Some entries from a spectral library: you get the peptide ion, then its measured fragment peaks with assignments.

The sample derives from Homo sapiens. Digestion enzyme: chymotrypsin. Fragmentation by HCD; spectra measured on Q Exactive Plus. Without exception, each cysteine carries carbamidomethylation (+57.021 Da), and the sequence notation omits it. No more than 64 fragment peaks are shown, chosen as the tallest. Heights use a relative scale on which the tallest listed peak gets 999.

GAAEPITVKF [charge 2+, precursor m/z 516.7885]
101.071 460 a2
102.055 139 imm(E)
110.071 133
120.081 493 imm(F)
127.086 63
129.066 592 b2
129.102 999
132.102 205
133.043 65
136.076 176
155.081 464
157.133 177
166.086 264 y1
173.092 220
173.128 166
183.149 177
185.128 696
187.144 235
200.103 752 b3
201.087 543
201.123 448
210.025 63
211.144 138
215.139 151
219.132 71
226.119 67
228.171 127
233.149 316
239.175 90
244.129 78
254.150 90
258.107 72
272.160 93
284.197 221
294.181 660 y2
296.198 73 int. ITV-H2O
301.150 155 a4
312.190 312 int. PIT
314.207 175 int. ITV
329.146 135 b4
329.216 71 int. TVK
332.217 58
343.609 99
352.720 426 y6++
367.233 126
379.146 70
383.265 64
385.244 147
393.249 373 y3
411.262 199 int. PITV
425.234 73
428.680 67
434.741 59
451.681 206
467.220 94
494.298 255 y4
539.355 188 int. PITVK
578.276 70
607.379 64 y5
704.434 839 y6
754.380 93
815.472 68 y7-H2O
833.474 72 y7
904.512 126 y8
Reliability: very strong, 99%

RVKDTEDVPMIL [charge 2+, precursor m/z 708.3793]
101.071 96
102.056 93 imm(E)
104.833 69
110.071 108
115.087 120
120.081 207
129.102 370
132.102 93 y1
136.076 198
153.102 133
159.092 76
159.112 96
166.087 90
171.113 91
182.082 103
187.144 202
201.106 314
210.025 142
215.139 91
217.138 79
229.100 862
245.133 71
245.185 371 y2
263.140 64
279.135 83
302.149 342
322.141 73
342.184 398 int. PMI
393.215 79
413.241 78
413.719 80
414.242 86
471.236 403
473.277 413 y4
479.250 66
491.254 79
499.300 70 b4
506.772 117
518.309 67
520.772 482 b9++
536.757 593
548.290 142
572.292 216
577.298 74
586.291 529 b10++
593.299 646
628.837 185
642.831 101 b11++
643.334 121 b11++ isotope
729.388 73 b6
826.406 122 b7-H2O
844.414 832 b7
897.481 83
915.487 202 a8
925.473 79 b8-H2O
926.467 82
943.482 999 b8
957.502 143
981.503 77
1056.559 71
1143.584 129 a10
1170.598 107
1171.577 543 b10
1185.586 118
Reliability: very strong, 99%